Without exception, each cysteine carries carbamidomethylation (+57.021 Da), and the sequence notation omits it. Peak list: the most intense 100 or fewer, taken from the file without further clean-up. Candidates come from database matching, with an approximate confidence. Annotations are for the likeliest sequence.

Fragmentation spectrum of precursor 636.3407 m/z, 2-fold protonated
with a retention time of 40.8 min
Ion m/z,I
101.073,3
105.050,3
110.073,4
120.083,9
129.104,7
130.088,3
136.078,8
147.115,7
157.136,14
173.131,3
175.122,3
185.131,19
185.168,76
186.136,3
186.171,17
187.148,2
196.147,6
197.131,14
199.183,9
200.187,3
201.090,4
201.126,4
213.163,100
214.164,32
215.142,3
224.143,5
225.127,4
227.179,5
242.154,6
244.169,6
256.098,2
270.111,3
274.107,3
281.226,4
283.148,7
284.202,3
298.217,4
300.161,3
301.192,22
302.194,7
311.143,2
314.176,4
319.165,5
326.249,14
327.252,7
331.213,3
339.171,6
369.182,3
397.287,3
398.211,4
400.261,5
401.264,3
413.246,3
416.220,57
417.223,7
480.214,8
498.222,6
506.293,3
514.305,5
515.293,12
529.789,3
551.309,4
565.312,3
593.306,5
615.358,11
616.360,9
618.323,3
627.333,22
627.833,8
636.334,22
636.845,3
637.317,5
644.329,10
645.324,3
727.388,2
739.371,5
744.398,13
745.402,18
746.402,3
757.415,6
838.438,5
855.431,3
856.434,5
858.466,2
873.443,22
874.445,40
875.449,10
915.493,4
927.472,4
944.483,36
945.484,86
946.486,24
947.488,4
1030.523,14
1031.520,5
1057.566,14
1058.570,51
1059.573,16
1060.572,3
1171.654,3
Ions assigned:
101.073	a1
129.104	y1-H2O
130.088	y1-NH3
147.115	y1
224.143	b2-H2O
225.127	b2-NH3
242.154	b2
319.165	y3
339.171	b3-H2O
398.211	y4-H2O
416.220	y4
417.223	y4 M+1
498.222	b5-NH3
515.293	y5
627.333	p-H2O^2
627.833	p-H2O^2 M+1
636.334	p^2
644.329	y6
739.371	b7-H2O
757.415	y7
838.438	b8-H2O
858.466	y8
915.493	y9
1030.523	y10
1031.520	y10 M+1
Candidate peptides: {"QLN[+0.9840]GTIEVPGDK": 0.99}
Formula: C54H90N14O21
Error: +20.7 ppm
Backbone bonds with an ion: 9 of 11
Order taken from the database: Q1-L2, G10-D11

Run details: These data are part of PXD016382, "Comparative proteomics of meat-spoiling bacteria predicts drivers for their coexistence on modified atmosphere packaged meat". Recorded for this sample: material: bacterial cells; medium: meat simulation medium; time: exponential growth phase. Enzymatic digestion was performed using trypsin. These are HCD spectra acquired on Q Exactive HF-X.